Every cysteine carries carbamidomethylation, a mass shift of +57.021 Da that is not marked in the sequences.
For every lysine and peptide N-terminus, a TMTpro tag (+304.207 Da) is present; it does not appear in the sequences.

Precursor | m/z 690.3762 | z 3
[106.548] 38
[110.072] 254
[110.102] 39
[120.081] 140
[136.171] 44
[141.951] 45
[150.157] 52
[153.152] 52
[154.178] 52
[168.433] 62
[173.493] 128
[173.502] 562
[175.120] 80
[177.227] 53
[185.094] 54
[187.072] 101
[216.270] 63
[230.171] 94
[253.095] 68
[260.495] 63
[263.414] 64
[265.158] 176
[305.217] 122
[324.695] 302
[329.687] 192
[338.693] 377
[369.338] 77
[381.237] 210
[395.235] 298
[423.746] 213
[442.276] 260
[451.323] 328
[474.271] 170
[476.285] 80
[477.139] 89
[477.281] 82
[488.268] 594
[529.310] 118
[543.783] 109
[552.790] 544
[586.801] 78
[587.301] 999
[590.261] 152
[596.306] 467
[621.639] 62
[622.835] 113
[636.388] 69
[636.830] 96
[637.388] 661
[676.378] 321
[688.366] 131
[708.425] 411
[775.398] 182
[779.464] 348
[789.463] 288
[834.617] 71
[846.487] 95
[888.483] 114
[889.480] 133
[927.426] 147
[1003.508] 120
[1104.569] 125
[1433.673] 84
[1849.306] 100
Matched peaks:
- 451.323: y1 +K
- 637.388: y3 +GE
- 708.425: y4 +A
- 779.464: y5 +A
- 442.276: b1 +H
- 529.310: b2 +S
- 265.158: b2²⁺
- 676.378: b3 +F
- 338.693: b3²⁺
- 789.463: b4 +I
- 395.235: b4²⁺
- 846.487: b5 +G
- 423.746: b5²⁺
- 488.268: b6²⁺ +E
- 1104.569: b7 +E
- 552.790: b7²⁺
- 596.306: b8²⁺ +S
- 329.687: b3-H2O²⁺
- 543.783: b7-H2O²⁺
- 587.301: b8-H2O²⁺
- 636.830: b9-H2O²⁺
- 187.072: internal GE
- 110.072: H immonium
- 120.081: F immonium
- 305.217: intact tag
Proposed sequence: HSFIGEESVAAGEK, high
PTMs: only the fixed ones
Formula: C79[13C]14H147N19[15N]4O29
Mass error: -0.9 ppm
Backbone bonds with an ion: 12 of 13
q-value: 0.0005
Order taken from the database: G12-E13

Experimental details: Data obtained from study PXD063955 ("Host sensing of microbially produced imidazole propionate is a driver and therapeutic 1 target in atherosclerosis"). Species: Mus musculus. Digestion protease: trypsin. The peptide ions were fragmented by HCD; the mass spectrometer was Orbitrap Fusion.